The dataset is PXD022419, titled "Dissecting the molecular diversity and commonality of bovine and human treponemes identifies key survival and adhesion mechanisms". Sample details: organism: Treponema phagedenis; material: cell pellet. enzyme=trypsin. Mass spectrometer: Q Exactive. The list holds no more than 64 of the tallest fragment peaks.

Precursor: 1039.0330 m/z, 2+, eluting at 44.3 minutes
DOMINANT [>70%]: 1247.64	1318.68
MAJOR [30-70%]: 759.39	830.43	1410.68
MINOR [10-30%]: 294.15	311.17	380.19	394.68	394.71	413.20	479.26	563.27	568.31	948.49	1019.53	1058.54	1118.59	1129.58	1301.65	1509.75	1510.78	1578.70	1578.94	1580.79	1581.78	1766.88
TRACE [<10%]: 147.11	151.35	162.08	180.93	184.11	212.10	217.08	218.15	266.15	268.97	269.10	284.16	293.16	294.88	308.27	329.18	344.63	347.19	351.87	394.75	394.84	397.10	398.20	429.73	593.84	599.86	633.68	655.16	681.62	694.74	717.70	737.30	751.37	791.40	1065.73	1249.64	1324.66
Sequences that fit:
- NPVSVAVSH(cam)AVEAPVSEEAK | 75%
Neutral mass: 2076.051 Da
Interpreted peaks:
mz,ion
147.11,y1
184.11,a2
212.10,b2
217.08,int. SE
218.15,y2
266.15,int. PVS-H2O
284.16,int. PVS
293.16,b3-H2O
294.15,b3-NH3
311.17,b3
329.18,y3-H2O
347.19,y3
380.19,b4-H2O
398.20,b4
413.20,int. PVSE
479.26,b5-H2O
563.27,y5
568.31,b6
759.39,y7
830.43,y8
948.49,b9
1019.53,b10
1058.54,y10
1118.59,b11
1129.58,y11
1247.64,b12
1301.65,b13-NH3
1318.68,b13
1410.68,y13
1509.75,y14
1580.79,y15
1581.78,y15 isotope
1766.88,y17